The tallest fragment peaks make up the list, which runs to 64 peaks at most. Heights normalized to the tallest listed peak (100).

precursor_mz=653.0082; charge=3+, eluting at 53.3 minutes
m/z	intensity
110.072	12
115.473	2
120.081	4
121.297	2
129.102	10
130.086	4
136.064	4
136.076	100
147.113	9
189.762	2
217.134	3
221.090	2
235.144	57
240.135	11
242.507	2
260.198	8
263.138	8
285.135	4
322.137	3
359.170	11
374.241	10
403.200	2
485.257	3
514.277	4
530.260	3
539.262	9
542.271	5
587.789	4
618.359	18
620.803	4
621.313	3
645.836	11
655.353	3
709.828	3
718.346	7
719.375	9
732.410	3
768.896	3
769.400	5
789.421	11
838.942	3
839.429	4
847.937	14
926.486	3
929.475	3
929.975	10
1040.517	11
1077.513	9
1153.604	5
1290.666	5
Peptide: VYGTVFHINHGNPFNLK, probability 0.99
Formula: C92H133N25O23
Error: +1.1 ppm
Bond coverage: 14 of 16
From protein: Glycine N-acyltransferase (GLYAT, Q6IB77)
Species: Homo sapiens
Assignments: y1 at 147.113, y2 at 260.198, y3 at 374.241, y5 at 618.359, y6 at 732.410, y7 at 789.421, y8 at 926.486, y9 at 1040.517, y10 at 1153.604, y11 at 1290.666, y11^2+ at 645.836, y12^2+ at 719.375, y13^2+ at 768.896, y15^2+ at 847.937, y16^2+ at 929.475, b2 at 263.138, y1-18 at 129.102, y1-17 at 130.086, y15-18^2+ at 838.942, y15-17^2+ at 839.429, b4-18 at 403.200, a2 at 235.144, YG internal at 221.090, FH internal at 285.135, YGT internal at 322.137, NPF internal at 359.170, Imm-H at 110.072, Imm-F at 120.081, Imm-Y at 136.076, y13^2+ iso1 at 769.400

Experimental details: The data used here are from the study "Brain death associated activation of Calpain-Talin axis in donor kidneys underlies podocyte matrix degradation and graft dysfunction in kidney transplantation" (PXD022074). This one is from Homo sapiens. Digestion protease: trypsin. The mass spectrometer was Q Exactive HF.